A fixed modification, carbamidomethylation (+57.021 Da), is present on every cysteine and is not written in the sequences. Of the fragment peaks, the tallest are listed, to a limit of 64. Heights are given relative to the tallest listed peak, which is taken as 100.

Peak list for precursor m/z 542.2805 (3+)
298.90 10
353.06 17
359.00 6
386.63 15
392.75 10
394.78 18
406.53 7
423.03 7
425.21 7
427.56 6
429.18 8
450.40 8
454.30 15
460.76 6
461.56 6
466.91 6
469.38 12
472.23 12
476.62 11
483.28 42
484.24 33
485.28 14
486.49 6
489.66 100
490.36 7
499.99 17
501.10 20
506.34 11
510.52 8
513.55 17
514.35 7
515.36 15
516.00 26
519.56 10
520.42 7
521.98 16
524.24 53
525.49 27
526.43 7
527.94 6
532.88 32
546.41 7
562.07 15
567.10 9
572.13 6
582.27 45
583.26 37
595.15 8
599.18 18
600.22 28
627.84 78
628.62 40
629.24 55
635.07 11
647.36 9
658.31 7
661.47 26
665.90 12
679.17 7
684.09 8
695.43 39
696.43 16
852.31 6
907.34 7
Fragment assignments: 907.34 = y8, 454.30 = y8^2, 489.66 = y9^2, 546.41 = y10^2, 627.84 = y11^2, 647.36 = b5, 460.76 = b8^2, 562.07 = b10^2, 629.24 = b5-H2O
Leading candidate: ELQYIADSSDSLKR, probability 0.90
Error: +5.7 ppm; Matched intensity: 25%; Protein: Uncharacterized protein YacL (C8U37_11172, A0A2T5IJJ4); Position in protein: 199-212; Protein's organism: Trichococcus patagoniensis; Order not fixed by the main ion series: E1-Q3, D7-S8, S9-D10, S11-R14

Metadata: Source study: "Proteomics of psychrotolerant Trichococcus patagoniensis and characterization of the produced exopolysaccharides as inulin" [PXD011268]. The biological material was derived from Trichococcus patagoniensis. Recorded for this sample: strain: DSM 18806T; material: cells; treatment: growth at 0 °C; extract: French press lysate, in-gel tryptic digest; fraction: gel slice c. The digest was prepared with trypsin. Instrument and fragmentation method: LTQ Orbitrap, CID. Fragment m/z values are accurate only to about 0.5.